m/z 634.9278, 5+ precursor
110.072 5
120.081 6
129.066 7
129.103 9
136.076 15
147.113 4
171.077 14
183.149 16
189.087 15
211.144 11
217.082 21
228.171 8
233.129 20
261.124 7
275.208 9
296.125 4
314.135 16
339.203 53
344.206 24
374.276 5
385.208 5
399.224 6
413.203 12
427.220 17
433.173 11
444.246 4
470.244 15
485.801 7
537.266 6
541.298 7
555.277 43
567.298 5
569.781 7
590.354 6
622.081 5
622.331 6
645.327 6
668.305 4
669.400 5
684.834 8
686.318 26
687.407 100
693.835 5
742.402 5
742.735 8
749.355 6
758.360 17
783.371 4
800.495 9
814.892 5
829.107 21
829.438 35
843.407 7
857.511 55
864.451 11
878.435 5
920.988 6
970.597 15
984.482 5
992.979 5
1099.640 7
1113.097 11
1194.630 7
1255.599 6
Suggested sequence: TDPIQMPYGDVLIHAGDFTELGLPSEVKK [near certain, 99%]
Modifications: none; Formula: C143H224N34O45S; Intensity explained: 88%
Matched peaks: 110.072 = imm H, 120.081 = imm F, 129.066 = int. AG, 129.103 = y1-H2O, 136.076 = imm Y, 147.113 = y1, 183.149 = int. PI-CO, 189.087 = a2, 211.144 = int. PI, 217.082 = b2, 228.171 = int. VK, 233.129 = int. PY-CO, 261.124 = int. PY, 275.208 = y2, 296.125 = b3-H2O, 314.135 = b3, 339.203 = int. PIQ, 344.206 = y6++, 374.276 = y3, 385.208 = int. GDVL, 399.224 = a4, 413.203 = int. PSEV, 427.220 = b4, 433.173 = int. PYGD, 444.246 = int. SEVK, 470.244 = int. PIQM, 485.801 = y9++, 537.266 = b5-H2O, 541.298 = int. PSEVK, 555.277 = b5, 567.298 = int. PIQMP, 590.354 = y5, 645.327 = int. PYGDVL, 668.305 = b6-H2O, 669.400 = y6-H2O, 686.318 = b6, 687.407 = y6, 742.402 = y21+++, 742.735 = y21+++ iso1, 783.371 = b7, 800.495 = y7, 829.107 = y23+++, 829.438 = y23+++ iso1, 857.511 = y8, 864.451 = y16++, 920.988 = y17++, 970.597 = y9, 1099.640 = y10, 1113.097 = y21++, 1194.630 = y22++

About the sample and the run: Sample: Homo sapiens. Proteins were subjected to digestion with trypsin. The data were collected using HCD fragmentation.